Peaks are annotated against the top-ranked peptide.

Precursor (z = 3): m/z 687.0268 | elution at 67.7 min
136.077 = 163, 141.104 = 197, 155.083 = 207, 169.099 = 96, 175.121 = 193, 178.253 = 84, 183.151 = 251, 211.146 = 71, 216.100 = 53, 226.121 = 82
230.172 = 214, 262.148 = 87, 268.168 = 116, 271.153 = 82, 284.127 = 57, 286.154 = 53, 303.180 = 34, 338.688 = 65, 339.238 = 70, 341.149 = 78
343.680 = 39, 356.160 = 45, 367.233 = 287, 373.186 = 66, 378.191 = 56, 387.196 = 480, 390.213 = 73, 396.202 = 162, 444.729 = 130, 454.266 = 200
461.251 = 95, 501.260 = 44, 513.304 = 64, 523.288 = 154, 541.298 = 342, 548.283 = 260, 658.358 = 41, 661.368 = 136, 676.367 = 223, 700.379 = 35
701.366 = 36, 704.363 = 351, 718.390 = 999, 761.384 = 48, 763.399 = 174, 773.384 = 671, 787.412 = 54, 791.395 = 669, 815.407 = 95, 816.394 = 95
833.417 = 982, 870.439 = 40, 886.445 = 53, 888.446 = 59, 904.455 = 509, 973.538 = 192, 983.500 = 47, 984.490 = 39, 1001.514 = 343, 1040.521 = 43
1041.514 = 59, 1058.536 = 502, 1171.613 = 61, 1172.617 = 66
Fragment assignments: 175.12 y1 +R, 303.18 y2 +Q, 390.21 y3 +S, 461.25 y4 +A, 548.28 y5 +S, 661.37 y6 +L, 718.39 y7 +G, 833.42 y8 +N(+0.98), 904.46 y9 +A, 501.26 y10 2+ +P, 1171.61 y12 +LG, 367.23 b1 +(+229.16)-H, 454.27 b2 +S, 541.30 b3 +S, 271.15 b3 2+, 704.36 b4 +Y, 791.40 b5 +S, 396.20 b5 2+, 888.45 b6 +P, 444.73 b6 2+, 286.15 y2-NH3, 373.19 y3-NH3, 700.38 y7-H2O, 701.37 y7-NH3, 815.41 y8-H2O, 816.39 y8-NH3, 886.45 y9-H2O, 983.50 y10-H2O, 984.49 y10-NH3, 1040.52 y11-H2O, 1041.51 y11-NH3, 523.29 b3-H2O, 262.15 b3-H2O 2+, 343.68 b4-H2O 2+, 773.38 b5-H2O, 387.20 b5-H2O 2+, 870.44 b6-H2O, 339.24 a1, 513.30 a3, 676.37 a4, 763.40 a5, 141.10 internal-PA-CO, 155.08 internal-GP, 169.10 internal-PA, 183.15 internal-PL-CO, 211.15 internal-PL, 216.10 internal-SQ, 226.12 internal-GPA, 268.17 internal-PLG, 284.13 internal-PAN(+0.98), 341.15 internal-GPAN(+0.98), 136.08 Imm-Y, 230.17 intact tag, 1172.62 y12 iso1
Leading candidate: (+229.16)-HSSYSPLGPAN(+0.98)GLSASQR
Confidence: 99%
Mods: a TMT 6/10/11-plex tag on the N-terminus and deamidation on N11; Elemental formula: C85[13C]4H140N25[15N]O30; Calculated monoisotopic mass: 2058.0333 Da; Precursor error: +12.3 ppm; Intensity explained: 87%; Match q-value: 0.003; Protein match: DNA mismatch repair protein MutL (mutL, B8FWE6); Protein's organism: Desulfitobacterium hafniense; Order taken from the database: L7-G8

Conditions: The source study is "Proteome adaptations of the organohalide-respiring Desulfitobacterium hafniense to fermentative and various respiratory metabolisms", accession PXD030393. The sample under study is from Desulfitobacterium hafniense DCB-2. Experimental condition: strain: DCB-2; material: cells; extract: OFF-Gel peptide fraction; fraction: 09. Digestion protease: trypsin. MS/MS on Orbitrap Fusion Lumos, fragmentation by HCD.